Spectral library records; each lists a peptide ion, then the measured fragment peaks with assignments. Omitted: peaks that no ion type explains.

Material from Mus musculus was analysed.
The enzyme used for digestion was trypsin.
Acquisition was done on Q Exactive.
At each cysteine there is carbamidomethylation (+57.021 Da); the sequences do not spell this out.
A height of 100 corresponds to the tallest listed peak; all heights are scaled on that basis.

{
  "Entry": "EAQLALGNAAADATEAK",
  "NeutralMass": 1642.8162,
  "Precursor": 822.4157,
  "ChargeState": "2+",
  "MZ": [183.076, 200.103, 201.087, 311.135, 313.187, 329.146, 442.230, 448.240, 495.256, 513.264, 519.277, 634.302, 705.341, 776.378, 847.422, 1018.480, 1131.567, 1202.607, 1315.698],
  "RelativeIntensity": [7, 14, 7, 68, 7, 52, 11, 9, 8, 8, 26, 21, 28, 14, 10, 100, 56, 54, 13],
  "ann": ["b(2)-H2O", "int(AQ)", "b(2)", "b(3)-H2O", "int(AQL)", "b(3)", "b(4)", "y(4)", "b(5)-H2O", "b(5)", "y(5)", "y(6)", "y(7)", "y(8)", "y(9)", "y(11)", "y(12)", "y(13)", "y(14)"]
}
Estimated confidence: high, 99%